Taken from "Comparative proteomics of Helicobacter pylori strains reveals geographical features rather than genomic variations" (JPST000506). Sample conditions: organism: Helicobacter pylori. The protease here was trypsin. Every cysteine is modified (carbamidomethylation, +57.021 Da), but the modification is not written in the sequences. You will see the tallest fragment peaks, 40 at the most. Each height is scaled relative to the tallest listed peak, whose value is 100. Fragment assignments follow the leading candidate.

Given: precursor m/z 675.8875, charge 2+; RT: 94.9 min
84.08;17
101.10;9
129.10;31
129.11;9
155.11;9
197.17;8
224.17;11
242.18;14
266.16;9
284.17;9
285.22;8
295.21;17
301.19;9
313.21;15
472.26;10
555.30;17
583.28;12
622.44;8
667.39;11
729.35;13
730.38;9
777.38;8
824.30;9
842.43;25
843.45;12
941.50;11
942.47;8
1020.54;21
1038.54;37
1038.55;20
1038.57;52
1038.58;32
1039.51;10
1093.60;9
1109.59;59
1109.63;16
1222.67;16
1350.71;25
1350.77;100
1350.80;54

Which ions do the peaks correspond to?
{"y2": 284.17, "y4": 472.26, "y6": 729.35, "y7": 842.43, "y8": 941.50, "y9": 1038.55, "y10": 1109.59, "y10++": 555.30, "y11": 1222.67, "b2": 242.18, "b6": 622.44, "y2-H2O": 266.16, "y5-NH3": 583.28, "y9-H2O": 1020.54, "b3-H2O": 295.21, "a3": 285.22, "parent": 1350.77}

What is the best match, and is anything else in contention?
KIAPVIEQTSHK, 99%

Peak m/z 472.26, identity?
m/z 472.26 is assigned as y4, that is, the last 4 residues (TSHK), charge 1+.

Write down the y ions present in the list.
y2, y4, y6, y7, y8, y9, y10 and y11.

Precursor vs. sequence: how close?
m/z calculated: 675.8906. Resulting error: -4.6 ppm.

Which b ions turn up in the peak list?
b2 and b6.